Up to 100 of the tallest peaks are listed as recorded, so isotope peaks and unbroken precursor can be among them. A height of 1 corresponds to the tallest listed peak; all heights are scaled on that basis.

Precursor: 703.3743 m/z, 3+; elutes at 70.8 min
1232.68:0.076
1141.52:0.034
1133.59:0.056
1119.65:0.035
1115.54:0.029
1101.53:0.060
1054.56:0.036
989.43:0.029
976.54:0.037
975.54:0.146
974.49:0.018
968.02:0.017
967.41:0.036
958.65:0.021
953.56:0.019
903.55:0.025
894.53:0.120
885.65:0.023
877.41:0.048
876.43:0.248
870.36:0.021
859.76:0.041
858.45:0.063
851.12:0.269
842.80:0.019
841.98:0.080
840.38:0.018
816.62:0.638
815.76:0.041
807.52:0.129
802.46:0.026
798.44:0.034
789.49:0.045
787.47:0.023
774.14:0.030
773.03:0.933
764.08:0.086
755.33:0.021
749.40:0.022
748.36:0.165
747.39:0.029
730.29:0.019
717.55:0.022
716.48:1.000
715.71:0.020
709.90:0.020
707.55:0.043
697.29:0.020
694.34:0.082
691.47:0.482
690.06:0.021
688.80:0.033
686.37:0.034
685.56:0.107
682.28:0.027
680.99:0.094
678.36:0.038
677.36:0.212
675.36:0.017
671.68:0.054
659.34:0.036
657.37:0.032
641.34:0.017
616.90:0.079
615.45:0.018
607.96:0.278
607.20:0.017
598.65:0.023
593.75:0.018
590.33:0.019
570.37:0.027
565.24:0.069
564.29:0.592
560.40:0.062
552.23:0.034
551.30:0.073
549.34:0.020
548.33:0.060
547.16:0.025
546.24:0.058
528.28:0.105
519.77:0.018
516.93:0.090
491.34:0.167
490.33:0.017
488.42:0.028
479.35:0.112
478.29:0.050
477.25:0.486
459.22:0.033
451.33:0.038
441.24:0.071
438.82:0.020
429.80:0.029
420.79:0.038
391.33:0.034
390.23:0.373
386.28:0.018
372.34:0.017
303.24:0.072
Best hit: [TMTpro]-WGPGSSVGSLQALSSSQR
Estimated probability: 99%
Elemental formula: C84[13C]7H147N25[15N]2O30
Theoretical neutral mass: 2107.0983 Da
Bonds covered: 12 of 17
Observed mass: 2107.101 Da
Residues the ladder does not order: P3-S5, S6-V7, L10-Q11, Q17-R18
Ions assigned: 303.24 -> y2, 390.23 -> y3, 391.33 -> y3 13C, 459.22 -> y4-H2O, 477.25 -> y4, 478.29 -> y4 13C, 491.34 -> b1, 516.93 -> b8²⁺, 546.24 -> y5-H2O, 547.16 -> y5-H2O 13C, 548.33 -> b2, 549.34 -> b2 13C, 564.29 -> y5, 565.24 -> y5 13C, 607.96 -> b10-H2O²⁺ or y12-H2O²⁺, 659.34 -> y6-H2O, 677.36 -> y6, 678.36 -> y6 13C, 680.99 -> b11²⁺, 716.48 -> b12²⁺, 748.36 -> y7, 749.40 -> y7 13C, 764.08 -> b13-H2O²⁺, 773.03 -> b13²⁺, 789.49 -> b5, 807.52 -> b14-H2O²⁺, 816.62 -> b14²⁺, 851.12 -> b15-H2O²⁺, 876.43 -> y8 or b6, 894.53 -> b16-H2O²⁺, 975.54 -> b7, 976.54 -> b7 13C, 1101.53 -> b9-H2O, 1119.65 -> b9, 1133.59 -> y11

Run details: Sample from Homo sapiens. Experimental condition: strain: neuroblastoma cell line expressing inducible ALK-BirA*; material: cells; extract: streptavidin pull-down of biotinylated proteins. Proteolytic enzyme: trypsin. For these measurements the instrument was Orbitrap Fusion Lumos and fragmentation was done by CID. Fragments were measured at unit resolution, so match them within 0.5 m/z.